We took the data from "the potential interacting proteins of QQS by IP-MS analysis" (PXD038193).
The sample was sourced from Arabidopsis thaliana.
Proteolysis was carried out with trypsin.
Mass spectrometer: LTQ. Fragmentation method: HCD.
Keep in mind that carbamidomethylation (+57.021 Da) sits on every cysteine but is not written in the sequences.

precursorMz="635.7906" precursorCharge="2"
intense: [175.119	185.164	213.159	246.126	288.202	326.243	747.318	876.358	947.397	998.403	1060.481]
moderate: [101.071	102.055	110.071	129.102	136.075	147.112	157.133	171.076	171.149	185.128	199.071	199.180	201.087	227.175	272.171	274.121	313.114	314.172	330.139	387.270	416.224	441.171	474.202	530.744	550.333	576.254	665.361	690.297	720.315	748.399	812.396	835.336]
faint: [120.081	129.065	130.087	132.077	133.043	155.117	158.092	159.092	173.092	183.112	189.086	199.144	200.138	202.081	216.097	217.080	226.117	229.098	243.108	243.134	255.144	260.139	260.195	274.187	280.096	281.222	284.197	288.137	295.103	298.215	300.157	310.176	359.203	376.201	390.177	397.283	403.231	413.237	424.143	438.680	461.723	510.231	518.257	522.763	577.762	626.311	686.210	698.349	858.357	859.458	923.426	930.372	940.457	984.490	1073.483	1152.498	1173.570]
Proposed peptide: ESNQM(+15.99)DYVIR
ID confidence: 99%
Chemical formula: C52H83N15O20S
Calculated monoisotopic mass: 1269.5660 Da
Error: +0.5 ppm
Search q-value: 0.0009
Precursor neutral mass: 1269.567 Da
Interpreted peaks:
y(1)+	175.12
y(2)+	288.20
y(3)+	387.27
y(4)+	550.33
y(5)+	665.36
y(6)+	812.40
y(7)+	940.46
b(2)+	217.08
y(1)-NH3+	158.09
y(6)-CH4SO+	748.40
y(7)-NH3+	923.43
y(7)-H2O++	461.72
b(2)-H2O+	199.07
b(3)-H2O+	313.11
b(4)-H2O+	441.17
a(1)+	102.06
a(2)+	189.09
imm. Q	101.07
imm. Y	136.08
Looks chimeric with: CIYDSDDEVR (2+, m/z 636.26): b(2)+ 274.12, y(2)+ 274.19, y(3)+ 403.23, y(4)+ 518.26, y(6)+ 720.32, y(7)+ 835.34, y(8)+ 998.40